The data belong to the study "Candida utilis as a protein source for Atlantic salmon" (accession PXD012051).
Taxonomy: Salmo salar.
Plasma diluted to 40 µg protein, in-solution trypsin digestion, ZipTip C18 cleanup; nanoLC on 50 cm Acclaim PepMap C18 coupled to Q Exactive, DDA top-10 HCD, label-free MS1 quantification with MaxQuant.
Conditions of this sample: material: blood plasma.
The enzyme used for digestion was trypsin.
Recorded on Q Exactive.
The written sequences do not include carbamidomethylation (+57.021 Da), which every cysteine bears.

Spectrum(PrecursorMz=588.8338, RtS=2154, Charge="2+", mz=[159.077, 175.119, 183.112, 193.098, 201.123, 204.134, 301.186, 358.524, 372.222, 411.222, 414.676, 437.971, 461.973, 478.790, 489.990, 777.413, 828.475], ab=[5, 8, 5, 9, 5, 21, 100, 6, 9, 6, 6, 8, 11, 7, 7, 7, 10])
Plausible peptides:
1. GYKEVVTVPGK [confident]
Elemental formula: C54H89N13O16
Calculated monoisotopic mass: 1175.6550 Da
Matched intensity: 72%
Backbone bonds with an ion: 5 of 10
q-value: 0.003
Organism: Salmo salar
Interpreted peaks:
183.112  internal-VT-H2O
193.098  a2
201.123  internal-VT
204.134  y2
301.186  y3
478.790  y9++
777.413  b7
828.475  y8